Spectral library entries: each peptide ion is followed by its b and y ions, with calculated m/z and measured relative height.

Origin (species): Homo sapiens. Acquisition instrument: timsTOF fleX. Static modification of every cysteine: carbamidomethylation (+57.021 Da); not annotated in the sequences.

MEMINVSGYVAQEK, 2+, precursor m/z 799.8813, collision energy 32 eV
-----
276.155;58 [y2]
392.131;100 [b3]
404.214;35 [y3]
475.251;53 [y4]
574.320;27 [y5]
619.258;43 [b5]
718.326;83 [b6]
794.404;63 [y7]
805.358;32 [b7]
881.436;41 [y8]
980.505;40 [y9]
1025.443;30 [b9]
1094.548;73 [y10]
1124.511;86 [b10]
1207.632;58 [y11]
-----

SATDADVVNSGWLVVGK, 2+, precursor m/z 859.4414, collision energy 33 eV
-----
303.203;100 [y3]
446.188;88 [b5]
515.355;63 [y5]
561.215;33 [b6]
660.284;11 [b7]
758.456;39 [y7]
759.352;52 [b8]
959.531;52 [y9]
1157.668;38 [y11]
-----

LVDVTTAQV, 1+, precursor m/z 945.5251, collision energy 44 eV
-----
317.182;27 [y3]
328.187;54 [b3]
427.255;11 [b4]
519.277;26 [y5]
528.303;33 [b5]
618.346;34 [y6]
629.350;100 [b6]
700.388;20 [b7]
733.373;13 [y7]
828.446;32 [b8]
-----

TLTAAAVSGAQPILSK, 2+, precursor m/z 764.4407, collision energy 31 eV
-----
234.145;20 [y2]
316.187;20 [b3]
347.229;28 [y3]
387.224;8 [b4]
458.261;25 [b5]
460.313;29 [y4]
529.298;44 [b6]
557.366;100 [y5]
628.366;61 [b7]
685.424;24 [y6]
715.398;34 [b8]
756.461;33 [y7]
772.420;24 [b9]
813.483;52 [y8]
843.457;13 [b10]
900.515;52 [y9]
971.516;15 [b11]
999.583;27 [y10]
1070.620;48 [y11]
1141.658;14 [y12]
1181.652;2 [b13]
1212.695;11 [y13]
1294.737;12 [b14]
1313.742;15 [y14]
1381.769;14 [b15]
-----

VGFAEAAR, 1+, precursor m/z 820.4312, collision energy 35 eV
-----
375.203;85 [b4]
446.236;46 [y4]
517.273;100 [y5]
646.320;50 [b7]
664.341;66 [y6]
-----

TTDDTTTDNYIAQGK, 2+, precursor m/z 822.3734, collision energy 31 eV
-----
318.130;100 [b3]
403.230;82 [y4]
433.157;49 [b4]
516.314;99 [y5]
635.252;92 [b6]
793.420;80 [y7]
1110.543;15 [y10]
1128.433;51 [b10]
1211.590;13 [y11]
-----

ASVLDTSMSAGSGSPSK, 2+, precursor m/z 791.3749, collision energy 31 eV
-----
258.145;39 [b3]
331.198;45 [y3]
371.229;55 [b4]
418.230;66 [y4]
475.251;60 [y5]
486.256;40 [b5]
587.304;55 [b6]
619.305;75 [y7]
674.336;49 [b7]
690.342;71 [y8]
777.374;100 [y9]
805.376;39 [b8]
892.408;31 [b9]
908.414;38 [y10]
963.445;61 [b10]
995.446;27 [y11]
1020.467;57 [b11]
1096.494;27 [y12]
1211.521;46 [y13]
1251.552;23 [b14]
1324.605;71 [y14]
-----

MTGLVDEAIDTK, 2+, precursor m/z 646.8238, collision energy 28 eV
-----
363.187;52 [y3]
476.271;40 [y4]
502.269;66 [b5]
676.351;19 [y6]
791.378;18 [y7]
890.447;100 [y8]
1060.552;59 [y10]
1161.600;42 [y11]
-----

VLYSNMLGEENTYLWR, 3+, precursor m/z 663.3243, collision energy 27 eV
-----
474.282;100 [y3]
637.346;43 [y4]
708.339;60 [b6]
738.393;87 [y5]
821.423;51 [b7]
852.436;100 [y6]
888.406;96 [y14++]
1280.627;37 [y10]
-----

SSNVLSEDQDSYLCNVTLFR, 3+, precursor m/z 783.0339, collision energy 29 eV
-----
322.187;100 [y2]
435.271;55 [y3]
455.234;84 [y7++]
501.267;55 [b5]
536.319;37 [y4]
588.299;77 [b6]
635.388;47 [y5]
717.341;53 [b7]
749.430;68 [y6]
815.880;53 [y13++]
909.461;58 [y7]
960.427;50 [b9]
980.459;81 [y16++]
1022.545;78 [y8]
1162.486;45 [b11]
1325.549;61 [b12]
-----

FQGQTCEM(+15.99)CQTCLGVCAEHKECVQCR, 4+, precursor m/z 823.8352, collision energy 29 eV
-----
461.214;38 [b4]
562.262;100 [b5]
738.811;46 [y11++]
816.856;59 [y13++]
851.335;32 [b7]
851.350;13 [y6]
873.398;27 [y14++]
953.413;61 [y15++]
998.371;32 [b8]
1116.504;17 [y8]
-----

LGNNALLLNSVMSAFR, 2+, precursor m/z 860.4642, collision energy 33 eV
-----
399.199;38 [b4]
470.236;66 [b5]
583.320;72 [b6]
611.297;63 [y5]
696.404;100 [b7]
710.365;89 [y6]
797.397;87 [y7]
809.488;39 [b8]
911.440;68 [y8]
923.531;93 [b9]
1024.524;59 [y9]
1137.609;13 [y10]
-----

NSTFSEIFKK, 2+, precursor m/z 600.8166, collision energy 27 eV
-----
202.082;78 [b2]
422.276;49 [y3]
537.230;78 [b5]
664.403;29 [y5]
666.273;43 [b6]
751.435;63 [y6]
779.357;20 [b7]
898.503;100 [y7]
999.551;74 [y8]
-----

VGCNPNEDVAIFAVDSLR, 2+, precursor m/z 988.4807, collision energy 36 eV
-----
288.203;100 [y2]
375.235;51 [y3]
431.171;21 [b4]
490.262;11 [y4]
589.330;58 [y5]
642.266;38 [b6]
660.367;72 [y6]
771.309;54 [b7]
807.436;52 [y7]
920.520;61 [y8]
985.404;15 [b9]
991.557;70 [y9]
1056.442;31 [b10]
1090.625;10 [y10]
1316.594;26 [b12]
1545.791;71 [y14]
-----